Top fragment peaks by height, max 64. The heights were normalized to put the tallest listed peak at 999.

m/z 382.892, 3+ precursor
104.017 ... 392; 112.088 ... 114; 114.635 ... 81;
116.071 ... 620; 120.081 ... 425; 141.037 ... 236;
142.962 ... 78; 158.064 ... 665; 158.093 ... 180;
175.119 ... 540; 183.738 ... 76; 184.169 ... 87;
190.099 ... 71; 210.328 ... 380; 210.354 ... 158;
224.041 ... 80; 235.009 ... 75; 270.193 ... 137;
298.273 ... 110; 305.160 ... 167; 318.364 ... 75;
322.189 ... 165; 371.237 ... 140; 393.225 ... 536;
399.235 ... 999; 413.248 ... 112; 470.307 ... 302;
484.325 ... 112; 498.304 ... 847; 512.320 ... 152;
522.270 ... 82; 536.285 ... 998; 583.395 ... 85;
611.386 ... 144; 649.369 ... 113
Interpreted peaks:
* 175.119 = y_1+ +R
* 322.189 = y_2+ +F
* 393.225 = y_3+ +A
* 536.285 = y_4+ +E[Methyl]
* 649.369 = y_5+ +L
* 270.193 = b_2+ +RL
* 399.235 = b_3+ +E
* 498.304 = b_4+ +V
* 611.386 = b_5+ +L
* 413.248 = b_7++ +E[Methyl]A
* 158.093 = y_1-NH3+
* 305.160 = y_2-NH3+
* 371.237 = a_3+
* 470.307 = a_4+
* 583.395 = a_5+
* 112.088 = imm. R-NH3
* 120.081 = imm. F
ID: RLEVLE[Methyl]AFR
Match probability: 90%
PTMs: methylation on E6; Elemental formula: C52H87N15O14; Calculated mass: 1145.6557 Da; Cleavages seen: 7 of 8; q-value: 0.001; From protein: DNA-directed RNA polymerase subunit beta' (rpoC, P37871); Organism: Bacillus subtilis; Precursor neutral mass: 1145.654 Da

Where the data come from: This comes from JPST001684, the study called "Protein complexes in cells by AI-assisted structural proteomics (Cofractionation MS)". This one is from Bacillus subtilis subsp. subtilis str. 168. Sample details: strain: 168. Proteins were subjected to digestion with trypsin. Recorded on Q Exactive.